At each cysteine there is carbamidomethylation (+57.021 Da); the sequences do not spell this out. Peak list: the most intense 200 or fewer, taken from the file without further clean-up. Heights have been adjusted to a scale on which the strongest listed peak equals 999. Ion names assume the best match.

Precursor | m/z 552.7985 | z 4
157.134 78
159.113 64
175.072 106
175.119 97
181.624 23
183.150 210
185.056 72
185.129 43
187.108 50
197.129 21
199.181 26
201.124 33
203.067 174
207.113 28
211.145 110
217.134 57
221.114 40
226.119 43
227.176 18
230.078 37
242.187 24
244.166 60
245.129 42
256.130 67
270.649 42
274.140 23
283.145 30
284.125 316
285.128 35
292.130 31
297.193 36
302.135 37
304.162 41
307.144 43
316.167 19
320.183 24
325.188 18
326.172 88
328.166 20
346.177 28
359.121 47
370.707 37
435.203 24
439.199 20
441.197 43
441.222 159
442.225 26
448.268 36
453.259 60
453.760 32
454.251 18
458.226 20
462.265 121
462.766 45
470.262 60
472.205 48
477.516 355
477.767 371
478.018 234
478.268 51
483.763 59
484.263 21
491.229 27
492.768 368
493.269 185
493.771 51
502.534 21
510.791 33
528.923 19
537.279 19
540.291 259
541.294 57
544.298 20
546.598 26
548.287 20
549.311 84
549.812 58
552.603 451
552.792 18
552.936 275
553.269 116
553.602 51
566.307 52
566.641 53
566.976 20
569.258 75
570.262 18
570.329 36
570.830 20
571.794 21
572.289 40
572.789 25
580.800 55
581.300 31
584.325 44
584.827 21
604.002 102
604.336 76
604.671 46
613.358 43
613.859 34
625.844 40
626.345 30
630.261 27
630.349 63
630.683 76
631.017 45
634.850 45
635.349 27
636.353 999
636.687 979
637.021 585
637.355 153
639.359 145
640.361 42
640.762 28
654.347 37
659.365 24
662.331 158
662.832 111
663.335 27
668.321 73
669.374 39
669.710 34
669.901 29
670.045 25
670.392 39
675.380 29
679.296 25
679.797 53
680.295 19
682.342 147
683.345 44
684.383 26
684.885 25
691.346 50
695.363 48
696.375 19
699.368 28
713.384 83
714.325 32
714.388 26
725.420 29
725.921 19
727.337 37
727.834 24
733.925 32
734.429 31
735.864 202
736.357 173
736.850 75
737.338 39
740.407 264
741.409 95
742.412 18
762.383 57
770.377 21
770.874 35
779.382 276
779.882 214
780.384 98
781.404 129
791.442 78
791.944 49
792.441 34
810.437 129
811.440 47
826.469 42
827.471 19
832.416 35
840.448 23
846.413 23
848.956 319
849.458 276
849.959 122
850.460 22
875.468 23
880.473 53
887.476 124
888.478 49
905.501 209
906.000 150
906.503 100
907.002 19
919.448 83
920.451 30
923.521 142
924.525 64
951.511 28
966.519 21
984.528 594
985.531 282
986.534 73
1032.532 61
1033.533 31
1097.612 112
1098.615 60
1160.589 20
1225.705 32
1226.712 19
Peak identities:
175.119 → y1
304.162 → y2
441.222 → y3
221.114 → y3++
540.291 → y4
270.649 → y4++
639.359 → y5
320.183 → y5++
740.407 → y6
370.707 → y6++
887.476 → y7
984.528 → y8
492.768 → y8++
1097.612 → y9
549.311 → y9++
1225.705 → y10
613.358 → y10++
669.901 → y11++
733.925 → y12++
791.442 → y13++
848.956 → y14++
566.307 → y14+++
905.501 → y15++
604.002 → y15+++
636.353 → y16+++
477.516 → y16++++
669.374 → y17+++
203.067 → b2
302.135 → b3
966.519 → y8-H2O
483.763 → y8-H2O++
725.420 → y12-NH3++
840.448 → y14-NH3++
185.056 → b2-H2O
284.125 → b3-H2O
175.072 → a2
274.140 → a3
183.150 → PL-CO internal
197.129 → VP internal
201.124 → TV internal
211.145 → PL internal
217.134 → PF-CO internal
242.187 → LK internal
245.129 → PF internal
326.172 → PLD internal
328.166 → PFT-H2O internal
346.177 → PFT internal
359.121 → DDQ internal
441.197 → PLDD internal
472.205 → LDDQ internal
569.258 → PLDDQ internal
682.342 → PLDDQL internal
285.128 → b3-H2O M+1
442.225 → y3 M+1
477.767 → y16++++ M+1
478.018 → y16++++ M+2
478.268 → y16++++ M+3
484.263 → y8-H2O++ M+1
493.269 → y8++ M+1
493.771 → y8++ M+2
541.294 → y4 M+1
549.812 → y9++ M+1
566.641 → y14+++ M+1
566.976 → y14+++ M+2
570.262 → PLDDQ internal M+1
604.336 → y15+++ M+1
604.671 → y15+++ M+2
613.859 → y10++ M+1
636.687 → y16+++ M+1
637.021 → y16+++ M+2
637.355 → y16+++ M+3
640.361 → y5 M+1
669.710 → y17+++ M+1
670.045 → y17+++ M+2
683.345 → PLDDQL internal M+1
725.921 → y12-NH3++ M+1
734.429 → y12++ M+1
741.409 → y6 M+1
742.412 → y6 M+2
791.944 → y13++ M+1
792.441 → y13++ M+2
849.458 → y14++ M+1
849.959 → y14++ M+2
850.460 → y14++ M+3
888.478 → y7 M+1
906.000 → y15++ M+1
906.503 → y15++ M+2
907.002 → y15++ M+3
985.531 → y8 M+1
986.534 → y8 M+2
1098.615 → y9 M+1
1226.712 → y10 M+1
Best candidate: DSVPLDDQLKLPFTVVHER
Match probability: 99%
Theoretical neutral mass: 2207.1586 Da | Intensity explained: 65% | Backbone bonds with an ion: 17 of 18 | Organism: Cricetulus griseus | Neutral mass: 2207.165 Da
Another precursor seems to contribute: VSFYQLSHFLQCK, charge 3, m/z 552.95; its peaks: b2 187.108, y2 307.144, y3 435.203, y4 548.287, y6 832.416, y7 919.448, y8 1032.532, y9 1160.589

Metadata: Source species: Cricetulus griseus. A non-antibody-producing CHO-K1GS cell line was grown in shake flasks to compare the proteome of exponential and stationary growth phases. Cells were harvested at 96 h (exponential, n = 4 flasks) and at 168 h (stationary, n = 4 flasks) after seeding. Recorded for this sample: strain: CHO-K1GS (non-antibody producing); material: cell pellet; medium: CD FortiCHO with 4 mM L-glutamine; treatment: cycloheximide before harvest; dose: 100 µg/ml for 5 min; time: 96 h (exponential phase). The proteins were cleaved with trypsin. Instrument: Orbitrap Eclipse; fragmentation: HCD.